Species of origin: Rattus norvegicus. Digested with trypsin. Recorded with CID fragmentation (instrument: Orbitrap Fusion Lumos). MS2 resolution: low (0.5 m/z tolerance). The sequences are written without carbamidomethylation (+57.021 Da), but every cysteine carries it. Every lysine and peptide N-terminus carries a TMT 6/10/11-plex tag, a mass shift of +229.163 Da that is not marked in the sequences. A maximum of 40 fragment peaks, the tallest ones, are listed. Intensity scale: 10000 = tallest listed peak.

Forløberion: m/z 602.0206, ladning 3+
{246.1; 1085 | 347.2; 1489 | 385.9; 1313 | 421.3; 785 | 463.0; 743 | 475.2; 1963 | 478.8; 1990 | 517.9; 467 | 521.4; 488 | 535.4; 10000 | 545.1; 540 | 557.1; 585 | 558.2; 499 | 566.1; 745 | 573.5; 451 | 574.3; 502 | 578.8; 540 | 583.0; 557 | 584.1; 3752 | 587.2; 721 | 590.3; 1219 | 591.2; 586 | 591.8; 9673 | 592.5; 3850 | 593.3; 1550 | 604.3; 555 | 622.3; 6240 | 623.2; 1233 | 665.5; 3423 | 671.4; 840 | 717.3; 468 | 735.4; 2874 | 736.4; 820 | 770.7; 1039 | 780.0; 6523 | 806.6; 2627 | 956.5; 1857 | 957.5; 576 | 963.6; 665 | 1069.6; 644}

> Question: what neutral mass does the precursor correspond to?
Applying (m/z − 1.00728) × 3 yields 1803.040 Da.

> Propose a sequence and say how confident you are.
LLSQVADILFQTAR (confident)

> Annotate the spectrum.
  246.1 y2
  347.2 y3
  475.2 y4
  622.3 y5
  735.4 y6
  963.6 y8
  517.9 y9++
  671.4 b4
  385.9 b5++
  956.5 b7
  478.8 b7++
  1069.6 b8
  535.4 b8++
  591.8 b9++
  665.5 b10++
  780.0 b12++
  604.3 y5-H2O
  717.3 y6-H2O
  583.0 b9-H2O++
  806.6 b13-H2O++
  623.2 y5 iso1
  736.4 y6 iso1
  957.5 b7 iso1